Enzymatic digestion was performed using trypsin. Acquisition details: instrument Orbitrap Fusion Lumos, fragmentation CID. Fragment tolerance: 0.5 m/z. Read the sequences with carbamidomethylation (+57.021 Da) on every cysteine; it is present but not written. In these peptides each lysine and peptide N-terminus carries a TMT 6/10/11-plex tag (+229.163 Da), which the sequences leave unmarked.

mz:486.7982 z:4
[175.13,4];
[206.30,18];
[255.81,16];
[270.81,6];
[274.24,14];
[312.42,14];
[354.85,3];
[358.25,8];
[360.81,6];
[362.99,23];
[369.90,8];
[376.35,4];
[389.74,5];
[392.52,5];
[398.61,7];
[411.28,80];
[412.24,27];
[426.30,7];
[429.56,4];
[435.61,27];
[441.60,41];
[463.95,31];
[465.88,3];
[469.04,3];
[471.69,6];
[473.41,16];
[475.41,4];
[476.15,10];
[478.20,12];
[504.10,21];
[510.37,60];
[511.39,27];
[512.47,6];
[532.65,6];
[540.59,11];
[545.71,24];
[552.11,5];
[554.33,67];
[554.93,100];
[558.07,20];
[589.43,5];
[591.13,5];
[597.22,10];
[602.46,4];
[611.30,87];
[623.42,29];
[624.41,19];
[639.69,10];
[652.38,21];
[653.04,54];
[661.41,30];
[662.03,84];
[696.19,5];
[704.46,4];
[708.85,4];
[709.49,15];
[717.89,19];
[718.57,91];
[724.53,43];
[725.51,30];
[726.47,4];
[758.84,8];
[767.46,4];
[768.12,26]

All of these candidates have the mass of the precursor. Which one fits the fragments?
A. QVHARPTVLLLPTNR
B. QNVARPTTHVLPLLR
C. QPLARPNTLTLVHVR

C, which is QPLARPNTLTLVHVR.

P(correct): 99%
Peak annotations:
y1	175.13
y3++	206.30
y4++	255.81
y2	274.24
y5++	312.42
b1	358.25
y6++	362.99
y3	411.28
y3 M+1	412.24
b7++	504.10
y4	510.37
y4 M+1	511.39
b8++	554.33
b9++	611.30
y5	623.42
b10-H2O++	652.38
b10++	661.41
b11++	717.89
y6	724.53